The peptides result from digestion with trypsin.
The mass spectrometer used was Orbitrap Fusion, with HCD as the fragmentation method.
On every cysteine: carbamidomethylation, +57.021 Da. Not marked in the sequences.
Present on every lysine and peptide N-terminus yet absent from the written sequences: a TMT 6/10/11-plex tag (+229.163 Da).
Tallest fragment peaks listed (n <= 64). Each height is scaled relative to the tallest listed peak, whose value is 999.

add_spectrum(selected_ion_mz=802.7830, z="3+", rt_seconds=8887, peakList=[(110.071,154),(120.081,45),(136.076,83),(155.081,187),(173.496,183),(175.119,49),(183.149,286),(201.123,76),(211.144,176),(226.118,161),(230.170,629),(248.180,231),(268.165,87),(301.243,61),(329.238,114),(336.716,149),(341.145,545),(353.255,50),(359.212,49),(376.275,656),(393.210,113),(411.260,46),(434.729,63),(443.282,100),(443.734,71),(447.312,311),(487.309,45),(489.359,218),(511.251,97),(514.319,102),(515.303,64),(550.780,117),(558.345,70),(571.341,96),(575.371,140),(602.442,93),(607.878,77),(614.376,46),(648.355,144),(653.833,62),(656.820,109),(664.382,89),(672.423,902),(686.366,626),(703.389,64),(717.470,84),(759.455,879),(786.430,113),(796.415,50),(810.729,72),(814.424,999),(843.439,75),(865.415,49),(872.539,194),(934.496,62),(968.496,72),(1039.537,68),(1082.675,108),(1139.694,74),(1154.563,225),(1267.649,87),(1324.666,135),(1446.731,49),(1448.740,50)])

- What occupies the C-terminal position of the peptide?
  Lysine (K)

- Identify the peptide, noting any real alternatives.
  VNAGDQPGADLGPLISPQAK, probability 0.99

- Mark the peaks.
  {"y1": 376.275, "y2": 447.312, "y3": 575.371, "y4": 672.423, "y4^2": 336.716, "y5": 759.455, "y6": 872.539, "y8": 1082.675, "y9": 1139.694, "b1": 329.238, "b2": 443.282, "b3": 514.319, "b4": 571.341, "b5": 686.366, "b6": 814.424, "b8": 968.496, "b9": 1039.537, "b10": 1154.563, "b11": 1267.649, "b12": 1324.666, "y3-NH3": 558.345, "b6-H2O": 796.415, "a1": 301.243, "a6": 786.430, "internal-PG": 155.081, "internal-PL-CO": 183.149, "internal-IS": 201.123, "internal-PL": 211.144, "internal-QP": 226.118, "internal-LGP": 268.165, "internal-DQP": 341.145, "internal-PLIS": 411.260, "internal-PGADLG": 511.251, "cleaved tag": 230.170}

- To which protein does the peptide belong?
  Methylmalonate-semialdehyde/malonate-semialdehyde dehydrogenase [acylating], mitochondrial (ALDH6A1, A0A8D1DYX8), residues 344 to 363 (not unique: other genes encoding it, 2).